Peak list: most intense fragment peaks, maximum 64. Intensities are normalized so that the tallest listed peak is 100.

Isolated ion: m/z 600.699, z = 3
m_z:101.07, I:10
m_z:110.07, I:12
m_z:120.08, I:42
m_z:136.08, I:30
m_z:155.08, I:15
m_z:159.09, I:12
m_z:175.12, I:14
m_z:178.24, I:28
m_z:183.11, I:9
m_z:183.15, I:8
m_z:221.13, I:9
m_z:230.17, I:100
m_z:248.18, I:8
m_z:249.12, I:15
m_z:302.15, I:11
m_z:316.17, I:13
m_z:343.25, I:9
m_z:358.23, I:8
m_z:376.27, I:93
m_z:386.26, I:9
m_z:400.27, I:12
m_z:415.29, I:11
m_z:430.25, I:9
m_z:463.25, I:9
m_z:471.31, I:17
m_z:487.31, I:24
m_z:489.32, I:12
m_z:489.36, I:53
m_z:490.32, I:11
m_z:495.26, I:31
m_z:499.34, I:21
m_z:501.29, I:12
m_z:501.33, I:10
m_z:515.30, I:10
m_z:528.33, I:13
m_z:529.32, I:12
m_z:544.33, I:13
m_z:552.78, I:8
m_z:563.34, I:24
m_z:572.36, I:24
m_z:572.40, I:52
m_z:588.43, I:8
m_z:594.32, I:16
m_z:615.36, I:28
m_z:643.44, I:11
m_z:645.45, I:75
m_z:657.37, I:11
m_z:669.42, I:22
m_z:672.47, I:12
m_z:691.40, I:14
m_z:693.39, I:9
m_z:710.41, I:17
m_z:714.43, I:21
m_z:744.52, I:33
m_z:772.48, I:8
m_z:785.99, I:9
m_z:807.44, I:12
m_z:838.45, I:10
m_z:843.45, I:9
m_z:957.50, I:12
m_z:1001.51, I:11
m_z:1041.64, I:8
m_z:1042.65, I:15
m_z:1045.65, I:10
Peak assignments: 376.27 -> y(1) +K(tmt), 489.36 -> y(2) +L, 588.43 -> y(3) +V, 645.45 -> y(4) +G, 744.52 -> y(5) +V, 669.42 -> y(11) 2+, 249.12 -> b(2) +FT, 463.25 -> b(4) +IT, 957.50 -> b(9), 221.13 -> a(2), 495.26 -> PPTAQ internal, 594.32 -> PPTAQV internal, 101.07 -> immonium Q, 120.08 -> immonium F, 230.17 -> tag ion
Candidate: FTITPPTAQVVGVLK(tmt)
Est. probability: 0.99
Next best: -
Modified residues: a TMT 6/10/11-plex tag on K15; Source protein: F-actin-capping protein subunit alpha (CAPZA1, A0ABI8A7Q3); Location: 179-193; Protein's organism: Felis catus; Precursor neutral mass: 1799.075 Da; Residues the ladder does not order: F1-T2, I3-T4, P5-Q9

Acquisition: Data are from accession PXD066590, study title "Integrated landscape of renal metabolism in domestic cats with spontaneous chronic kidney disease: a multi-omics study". This one is from Felis catus. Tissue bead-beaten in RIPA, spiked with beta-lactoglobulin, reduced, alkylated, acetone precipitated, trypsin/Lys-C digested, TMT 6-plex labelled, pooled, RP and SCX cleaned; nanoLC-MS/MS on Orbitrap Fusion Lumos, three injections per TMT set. Conditions of this sample: material: kidney cortex. Proteins were cut into peptides with trypsin. Analysis was carried out on Orbitrap Fusion Lumos.